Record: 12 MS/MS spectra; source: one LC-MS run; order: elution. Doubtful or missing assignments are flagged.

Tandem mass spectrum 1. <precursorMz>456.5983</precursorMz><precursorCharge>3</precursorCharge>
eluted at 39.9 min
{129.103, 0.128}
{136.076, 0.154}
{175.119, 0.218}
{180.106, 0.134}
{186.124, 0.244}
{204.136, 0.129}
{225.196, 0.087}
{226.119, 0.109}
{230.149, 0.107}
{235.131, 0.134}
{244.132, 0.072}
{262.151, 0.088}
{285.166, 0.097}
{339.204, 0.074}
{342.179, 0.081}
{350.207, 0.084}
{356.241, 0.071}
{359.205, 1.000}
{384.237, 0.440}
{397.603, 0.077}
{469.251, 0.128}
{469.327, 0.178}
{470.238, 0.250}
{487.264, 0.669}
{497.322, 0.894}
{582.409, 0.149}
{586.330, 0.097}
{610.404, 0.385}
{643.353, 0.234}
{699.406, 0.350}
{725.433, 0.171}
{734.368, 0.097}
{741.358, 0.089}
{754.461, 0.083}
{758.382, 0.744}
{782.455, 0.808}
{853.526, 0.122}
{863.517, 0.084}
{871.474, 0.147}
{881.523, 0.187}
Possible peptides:
- QTRTSPKPLPSR - 0.85
- anything else - 0.15
Fragment matches:
ion	m/z
y1+ +R	175.12
y2+ +S	262.15
y3+ +P	359.21
y3++	180.11
y8+	881.52
b4+	487.26
y3-NH3+	342.18
y8-H2O+	863.52
b4-H2O+	469.25
b4-NH3+	470.24
b4-H2O++	235.13
Further peaks fit a co-eluting peptide: RQVLLNGVQPSR/3 at m/z 456.27, with b2+ 285.17, b3+ 384.24, b4+ 497.32, y5+ 586.33, b5+ 610.40, y6+ 643.35

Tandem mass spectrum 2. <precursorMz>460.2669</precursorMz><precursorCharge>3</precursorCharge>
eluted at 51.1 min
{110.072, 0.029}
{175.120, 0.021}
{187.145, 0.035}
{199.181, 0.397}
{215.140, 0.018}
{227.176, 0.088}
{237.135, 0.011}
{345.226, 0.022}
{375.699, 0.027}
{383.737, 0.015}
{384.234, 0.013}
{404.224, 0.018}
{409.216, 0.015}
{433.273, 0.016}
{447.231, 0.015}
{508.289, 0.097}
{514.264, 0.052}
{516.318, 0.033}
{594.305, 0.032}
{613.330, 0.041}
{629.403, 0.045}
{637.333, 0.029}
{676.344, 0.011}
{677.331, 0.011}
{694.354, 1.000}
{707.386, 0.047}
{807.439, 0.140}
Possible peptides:
- RIEDVHLLVER - 0.90
Fragment matches:
ion	m/z
y1+ +R	175.12
y4+ +LVE	516.32
y5+ +L	629.40
y6++ +H	383.74
y7++ +V	433.27
b4+	514.26
b5+ +V	613.33
b6++ +H	375.70
H immonium	110.07

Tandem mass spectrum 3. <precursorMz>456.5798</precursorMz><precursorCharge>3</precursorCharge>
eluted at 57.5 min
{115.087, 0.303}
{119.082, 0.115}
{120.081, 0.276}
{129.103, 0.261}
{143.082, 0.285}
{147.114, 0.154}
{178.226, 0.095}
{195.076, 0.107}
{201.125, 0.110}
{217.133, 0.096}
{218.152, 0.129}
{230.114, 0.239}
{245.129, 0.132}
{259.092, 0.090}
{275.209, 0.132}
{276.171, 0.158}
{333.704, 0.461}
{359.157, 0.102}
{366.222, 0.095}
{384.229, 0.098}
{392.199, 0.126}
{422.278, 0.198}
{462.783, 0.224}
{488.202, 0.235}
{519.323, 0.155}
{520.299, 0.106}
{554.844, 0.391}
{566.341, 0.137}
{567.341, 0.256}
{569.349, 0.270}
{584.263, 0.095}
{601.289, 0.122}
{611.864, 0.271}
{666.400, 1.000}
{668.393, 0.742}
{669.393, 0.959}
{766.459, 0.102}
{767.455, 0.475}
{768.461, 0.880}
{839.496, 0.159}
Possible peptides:
- TQEELTPFFKK - 0.99
Fragment matches:
ion	m/z
y1+ +K	147.11
y2+ +K	275.21
y3+ +F	422.28
y4+ +F	569.35
y5+ +P	666.40
y5++	333.70
y6+ +T	767.46
y6++	384.23
b2+ +TQ	230.11
b3+ +E	359.16
b4+ +E	488.20
b5+ +L	601.29
y1-H2O+	129.10
b5-NH3+	584.26
int. PFF	392.20
F immonium	120.08

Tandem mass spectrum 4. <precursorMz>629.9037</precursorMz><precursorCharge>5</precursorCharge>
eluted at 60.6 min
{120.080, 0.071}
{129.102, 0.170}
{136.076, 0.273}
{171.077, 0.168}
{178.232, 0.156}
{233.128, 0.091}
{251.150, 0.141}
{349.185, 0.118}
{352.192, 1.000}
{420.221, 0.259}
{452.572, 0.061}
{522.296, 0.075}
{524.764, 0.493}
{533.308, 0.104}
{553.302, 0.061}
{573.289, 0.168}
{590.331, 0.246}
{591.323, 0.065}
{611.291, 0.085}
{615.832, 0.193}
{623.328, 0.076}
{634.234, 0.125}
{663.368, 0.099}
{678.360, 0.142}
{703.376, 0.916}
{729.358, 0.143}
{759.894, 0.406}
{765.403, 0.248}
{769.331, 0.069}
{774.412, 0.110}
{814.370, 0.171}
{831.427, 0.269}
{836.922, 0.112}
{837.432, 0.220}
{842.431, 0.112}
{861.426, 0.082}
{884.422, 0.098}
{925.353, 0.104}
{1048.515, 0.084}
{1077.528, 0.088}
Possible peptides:
- IHKPHFC(+57.02)QPLPYPGMSM(+15.99)NYGAP(+15.99)GLASSR - 0.55
- IHKPHFC(+57.02)QPLPYPGM(+15.99)SMNYGAP(+15.99)GLASSR - 0.30
The fragments leave the site open.
Fragment matches under the best match:
ion	m/z
y3+ +SSR	349.19
y4+ +A	420.22
y5+ +L	533.31
y6+ +G	590.33
y7+ +P(+15.99)	703.38
y7++	352.19
y8+ +A	774.41
y9+ +G	831.43
y16++	814.37
b2+ +IH	251.15
b8+	1048.52
b8++	524.76
b9++ +P	573.29
b11++ +LP	678.36
b11+++	452.57
b12++ +Y	759.89
b14++ +PG	836.92
int. P(+15.99)G	171.08
int. PGMSM(+15.99)N	634.23
F immonium	120.08
Y immonium	136.08

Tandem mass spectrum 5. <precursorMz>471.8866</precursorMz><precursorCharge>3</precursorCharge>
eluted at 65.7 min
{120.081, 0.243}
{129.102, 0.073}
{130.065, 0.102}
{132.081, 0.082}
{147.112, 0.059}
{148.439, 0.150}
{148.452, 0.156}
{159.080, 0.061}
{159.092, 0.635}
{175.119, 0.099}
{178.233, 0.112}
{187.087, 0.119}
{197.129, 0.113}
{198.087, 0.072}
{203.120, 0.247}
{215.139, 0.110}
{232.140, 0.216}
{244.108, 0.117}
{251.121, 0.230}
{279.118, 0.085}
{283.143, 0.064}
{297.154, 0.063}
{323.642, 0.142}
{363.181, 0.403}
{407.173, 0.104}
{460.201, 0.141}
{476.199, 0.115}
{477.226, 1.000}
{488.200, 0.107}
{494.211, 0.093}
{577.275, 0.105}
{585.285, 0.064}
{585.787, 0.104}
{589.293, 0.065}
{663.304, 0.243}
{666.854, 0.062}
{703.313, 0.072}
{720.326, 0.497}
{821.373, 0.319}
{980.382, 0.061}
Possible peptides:
- FMQSVTGWNMGR - 0.99
Fragment matches:
ion	m/z
y1+ +R	175.12
y2+ +G	232.14
y3+ +M	363.18
y4+ +N	477.23
y5+ +W	663.30
y6+ +G	720.33
y7+ +T	821.37
b2+ +FM	279.12
b3+ +Q	407.17
b4+ +S	494.21
y4-NH3+	460.20
y5-NH3++	323.64
b4-H2O+	476.20
a2+	251.12
int. GW	244.11
F immonium	120.08
W immonium	159.09

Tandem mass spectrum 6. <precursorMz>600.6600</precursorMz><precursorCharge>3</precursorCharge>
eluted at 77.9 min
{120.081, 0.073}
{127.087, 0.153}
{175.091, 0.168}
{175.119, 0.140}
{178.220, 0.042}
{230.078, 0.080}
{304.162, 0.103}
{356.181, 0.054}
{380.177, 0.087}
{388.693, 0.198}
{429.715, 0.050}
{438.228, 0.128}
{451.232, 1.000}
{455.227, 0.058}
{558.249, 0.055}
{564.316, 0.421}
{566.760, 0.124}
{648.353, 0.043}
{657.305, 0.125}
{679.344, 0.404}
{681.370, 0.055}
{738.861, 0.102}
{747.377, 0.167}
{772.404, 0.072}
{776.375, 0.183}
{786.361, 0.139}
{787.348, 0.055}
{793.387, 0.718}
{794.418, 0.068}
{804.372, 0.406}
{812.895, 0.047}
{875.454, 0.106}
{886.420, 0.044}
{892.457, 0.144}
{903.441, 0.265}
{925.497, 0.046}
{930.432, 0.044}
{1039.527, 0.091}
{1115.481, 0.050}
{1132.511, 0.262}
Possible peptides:
- RAPEVQLMVQSSWLR - 0.90
Fragment matches:
ion	m/z
y1+ +R	175.12
y5+	648.35
b6+	681.37
b8+ +LM	925.50

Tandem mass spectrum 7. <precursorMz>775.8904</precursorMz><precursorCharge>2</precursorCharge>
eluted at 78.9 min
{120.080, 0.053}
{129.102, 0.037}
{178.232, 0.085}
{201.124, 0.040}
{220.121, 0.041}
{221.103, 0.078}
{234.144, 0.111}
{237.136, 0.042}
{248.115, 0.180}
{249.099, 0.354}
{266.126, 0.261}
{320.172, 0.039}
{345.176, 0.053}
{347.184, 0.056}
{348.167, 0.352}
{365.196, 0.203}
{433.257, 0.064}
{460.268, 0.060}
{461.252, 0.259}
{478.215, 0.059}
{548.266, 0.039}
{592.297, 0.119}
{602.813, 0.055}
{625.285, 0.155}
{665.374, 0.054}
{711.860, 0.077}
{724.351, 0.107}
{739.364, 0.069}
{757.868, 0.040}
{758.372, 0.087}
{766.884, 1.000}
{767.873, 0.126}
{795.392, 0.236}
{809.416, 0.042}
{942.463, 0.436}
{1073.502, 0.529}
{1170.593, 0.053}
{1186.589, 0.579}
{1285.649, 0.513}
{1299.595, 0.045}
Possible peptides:
- QHVLMFAVFDESK - 0.99
Fragment matches:
ion	m/z
y2+ +SK	234.14
y4+ +DE	478.22
y5+ +F	625.29
y6+ +V	724.35
y7+ +A	795.39
y8+ +F	942.46
y9+ +M	1073.50
y10+ +L	1186.59
y11+ +V	1285.65
y12++ +H	711.86
b2+ +QH	266.13
b3+ +V	365.20
y1-H2O+	129.10
y3-H2O+	345.18
b2-H2O+	248.12
b2-NH3+	249.10
b3-H2O+	347.18
b3-NH3+	348.17
b4-H2O+	460.27
b4-NH3+	461.25
b5-NH3+	592.30
b6-NH3+	739.36
b7-H2O+	809.42
b10-H2O+	1170.59
p-H2O++	766.88
int. HV	237.14
F immonium	120.08

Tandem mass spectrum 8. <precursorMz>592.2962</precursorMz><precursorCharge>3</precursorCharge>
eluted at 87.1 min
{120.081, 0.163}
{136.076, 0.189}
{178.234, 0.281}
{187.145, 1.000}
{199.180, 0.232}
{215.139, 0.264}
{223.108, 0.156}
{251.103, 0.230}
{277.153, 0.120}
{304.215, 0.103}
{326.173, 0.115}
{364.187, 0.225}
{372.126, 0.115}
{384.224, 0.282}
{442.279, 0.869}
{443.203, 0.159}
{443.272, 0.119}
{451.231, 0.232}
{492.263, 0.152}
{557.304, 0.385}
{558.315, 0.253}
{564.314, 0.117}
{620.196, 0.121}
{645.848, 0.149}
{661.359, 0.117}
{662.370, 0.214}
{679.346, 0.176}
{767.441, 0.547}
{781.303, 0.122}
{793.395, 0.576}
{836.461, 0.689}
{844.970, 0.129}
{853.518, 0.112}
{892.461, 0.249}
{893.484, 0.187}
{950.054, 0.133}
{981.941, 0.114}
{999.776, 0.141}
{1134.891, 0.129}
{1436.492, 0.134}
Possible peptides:
- EEMVYELNPLDPLGR - 0.90
Fragment matches:
ion	m/z
y4+	442.28
y5+ +D	557.30
y7+ +PL	767.44
y7++	384.22
b6+	781.30
b3-H2O+	372.13
int. PLD	326.17
Y immonium	136.08

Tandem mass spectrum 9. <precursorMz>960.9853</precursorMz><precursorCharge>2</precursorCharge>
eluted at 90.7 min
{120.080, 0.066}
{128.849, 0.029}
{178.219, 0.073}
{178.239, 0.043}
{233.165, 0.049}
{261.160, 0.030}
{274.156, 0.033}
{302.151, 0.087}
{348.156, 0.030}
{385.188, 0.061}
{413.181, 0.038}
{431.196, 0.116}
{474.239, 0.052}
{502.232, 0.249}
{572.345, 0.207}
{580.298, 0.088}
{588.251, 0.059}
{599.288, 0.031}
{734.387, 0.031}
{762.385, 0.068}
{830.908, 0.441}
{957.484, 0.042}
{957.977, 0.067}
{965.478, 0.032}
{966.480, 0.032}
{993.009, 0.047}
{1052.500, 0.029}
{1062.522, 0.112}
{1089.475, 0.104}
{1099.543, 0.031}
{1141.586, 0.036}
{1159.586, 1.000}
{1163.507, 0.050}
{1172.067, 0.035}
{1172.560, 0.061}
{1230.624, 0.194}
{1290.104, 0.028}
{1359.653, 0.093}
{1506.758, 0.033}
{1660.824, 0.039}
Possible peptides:
- FLPGFEAPPFMDPQLSK - 0.99
Fragment matches:
ion	m/z
y5+	572.35
y8+ +FMD	965.48
y9+ +P	1062.52
y10+ +P	1159.59
y10++	580.30
y11+ +A	1230.62
y12+ +E	1359.65
y13+ +F	1506.76
y15+ +PG	1660.82
y15++	830.91
b2+ +FL	261.16
b7+	762.39
y8-H2O++	474.24
y10-H2O+	1141.59
a2+	233.17
a7+	734.39
int. PGF	302.15
int. FEA	348.16
int. PGFE	431.20
int. PGFEA	502.23
int. PPFMD	588.25
int. PGFEAP	599.29
F immonium	120.08
y8+ isotope	966.48

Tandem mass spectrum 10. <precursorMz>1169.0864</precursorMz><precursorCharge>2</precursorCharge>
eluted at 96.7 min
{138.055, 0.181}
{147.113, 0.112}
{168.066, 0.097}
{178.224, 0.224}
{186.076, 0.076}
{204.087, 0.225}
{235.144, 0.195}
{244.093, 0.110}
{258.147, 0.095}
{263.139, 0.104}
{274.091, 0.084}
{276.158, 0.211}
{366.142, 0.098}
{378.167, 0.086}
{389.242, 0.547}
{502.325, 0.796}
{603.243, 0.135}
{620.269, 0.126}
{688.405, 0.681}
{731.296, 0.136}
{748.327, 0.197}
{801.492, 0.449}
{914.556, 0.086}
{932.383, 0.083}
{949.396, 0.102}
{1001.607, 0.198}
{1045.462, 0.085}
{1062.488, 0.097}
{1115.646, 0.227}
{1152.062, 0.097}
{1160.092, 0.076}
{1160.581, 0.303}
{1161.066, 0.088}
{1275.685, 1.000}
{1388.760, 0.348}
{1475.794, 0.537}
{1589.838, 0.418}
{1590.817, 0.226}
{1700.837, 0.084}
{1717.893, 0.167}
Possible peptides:
- YVDQNQNSIC(+57.02)NSLLWLIEK - 0.50
- YVDQNQNSIC(+57.02)NSLLWLLEK - 0.50
I/L variants: identical fragment masses.
Fragment matches under the best match:
ion	m/z
y1+ +K	147.11
y2+ +E	276.16
y3+ +I	389.24
y4+ +L	502.33
y5+ +W	688.41
y6+ +L	801.49
y8+ +SL	1001.61
y9+ +N	1115.65
y10+ +C(+57.02)	1275.69
y11+ +I	1388.76
y12+ +S	1475.79
y13+ +N	1589.84
y14+ +Q	1717.89
b2+ +YV	263.14
b3+ +D	378.17
b5+ +QN	620.27
b6+ +Q	748.33
b8+ +NS	949.40
b9+ +I	1062.49
y2-H2O+	258.15
b5-NH3+	603.24
b6-NH3+	731.30
b8-NH3+	932.38
b9-NH3+	1045.46
a2+	235.14
p-H2O++	1160.09
p-NH3++	1160.58
int. DQ	244.09

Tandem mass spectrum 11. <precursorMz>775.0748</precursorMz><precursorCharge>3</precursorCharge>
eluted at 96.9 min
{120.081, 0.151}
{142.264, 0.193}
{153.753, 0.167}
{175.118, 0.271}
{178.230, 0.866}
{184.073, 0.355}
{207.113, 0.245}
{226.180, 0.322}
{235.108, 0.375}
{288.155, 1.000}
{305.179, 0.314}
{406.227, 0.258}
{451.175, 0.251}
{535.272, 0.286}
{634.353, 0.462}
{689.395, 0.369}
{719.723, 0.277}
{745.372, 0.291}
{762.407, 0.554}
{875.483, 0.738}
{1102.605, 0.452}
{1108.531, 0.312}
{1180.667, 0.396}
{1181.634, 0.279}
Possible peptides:
- SFLESLTVNTENLLQVETTGK - 0.90
Fragment matches:
ion	m/z
y3+ +TGK	305.18
y4+ +T	406.23
y5+ +E	535.27
y6+ +V	634.35
y7+ +Q	762.41
y8+ +L	875.48
y10+ +NL	1102.61
b2+ +SF	235.11
y3-NH3+	288.16
y7-NH3+	745.37
a2+	207.11
F immonium	120.08

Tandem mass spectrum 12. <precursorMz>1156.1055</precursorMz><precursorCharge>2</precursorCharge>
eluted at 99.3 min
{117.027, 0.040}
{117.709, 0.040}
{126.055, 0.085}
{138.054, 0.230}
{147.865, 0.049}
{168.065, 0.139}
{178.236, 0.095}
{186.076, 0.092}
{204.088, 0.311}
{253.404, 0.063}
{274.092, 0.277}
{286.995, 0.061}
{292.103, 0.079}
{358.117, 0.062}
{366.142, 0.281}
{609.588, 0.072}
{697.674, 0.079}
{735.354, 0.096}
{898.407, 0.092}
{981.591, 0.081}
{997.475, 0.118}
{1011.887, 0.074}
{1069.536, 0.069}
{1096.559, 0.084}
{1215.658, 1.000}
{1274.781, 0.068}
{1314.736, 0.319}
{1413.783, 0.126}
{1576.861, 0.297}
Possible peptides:
- LC(+57.02)SFQVYVVPWMNTINLVK - 0.60
- anything else - 0.40
Fragment matches:
ion	m/z
y10+	1215.66
y11+ +V	1314.74
y12+ +V	1413.78
y13+ +Y	1576.86
b6+	735.35
b7+ +Y	898.41
b8+ +V	997.48
b9+ +V	1096.56

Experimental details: Digestion was done with trypsin. Run on Orbitrap Fusion Lumos, fragmented with HCD.